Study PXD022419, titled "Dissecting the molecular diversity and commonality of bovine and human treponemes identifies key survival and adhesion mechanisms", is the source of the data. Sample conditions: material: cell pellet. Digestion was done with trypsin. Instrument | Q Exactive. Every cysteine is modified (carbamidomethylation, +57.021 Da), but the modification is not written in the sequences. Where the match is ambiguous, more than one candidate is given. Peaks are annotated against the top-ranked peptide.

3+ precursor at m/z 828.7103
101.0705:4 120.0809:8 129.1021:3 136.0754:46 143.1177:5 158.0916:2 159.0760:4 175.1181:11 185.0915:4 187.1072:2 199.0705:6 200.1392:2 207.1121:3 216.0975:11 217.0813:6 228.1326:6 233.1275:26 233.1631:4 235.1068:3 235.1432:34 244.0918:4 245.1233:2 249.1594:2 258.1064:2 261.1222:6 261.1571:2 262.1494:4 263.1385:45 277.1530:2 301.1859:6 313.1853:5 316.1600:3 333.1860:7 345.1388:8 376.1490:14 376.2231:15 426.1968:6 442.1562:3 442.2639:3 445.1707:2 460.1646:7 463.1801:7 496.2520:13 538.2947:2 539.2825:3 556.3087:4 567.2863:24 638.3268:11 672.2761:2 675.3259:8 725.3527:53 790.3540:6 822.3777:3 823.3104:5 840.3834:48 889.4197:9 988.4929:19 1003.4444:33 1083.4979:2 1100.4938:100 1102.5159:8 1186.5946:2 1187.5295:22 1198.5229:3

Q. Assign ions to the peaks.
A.
* 175.1181 = y1
* 262.1494 = y2
* 333.1860 = y3
* 496.2520 = y4
* 567.2863 = y5
* 638.3268 = y6
* 725.3527 = y7
* 840.3834 = y8
* 1003.4444 = y9
* 1100.4938 = y10
* 1187.5295 = y11
* 263.1385 = b2
* 376.2231 = b3
* 1083.4979 = b9
* 1198.5229 = b10
* 158.0916 = y1-NH3
* 245.1233 = y2-NH3
* 316.1600 = y3-NH3
* 822.3777 = y8-H2O
* 235.1432 = a2
* 185.0915 = internal SP
* 187.1072 = internal VS
* 199.0705 = internal SE-H2O
* 207.1121 = internal FS-CO
* 217.0813 = internal SE
* 233.1275 = internal PY-CO
* 233.1631 = internal IF-CO
* 235.1068 = internal FS
* 244.0918 = internal QD
* 249.1594 = internal YI-CO
* 258.1064 = internal EQ
* 261.1222 = internal PY
* 261.1571 = internal IF
* 277.1530 = internal YI
* 345.1388 = internal SEQ
* 376.1490 = internal PYD
* 460.1646 = internal SEQD
* 463.1801 = internal SPYD
* 101.0705 = imm Q
* 120.0809 = imm F
* 136.0754 = imm Y

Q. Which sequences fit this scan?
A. VYIFSEQDTDVSPYDSAAYASR
Confidence: 0.99
Probably co-isolated: SAGINLIVVDAGDDVAK (2+, m/z 828.94): b2 159.0760, b3 216.0975, b6 556.3087, y7 675.3259, y8 790.3540, y9 889.4197, y10 988.4929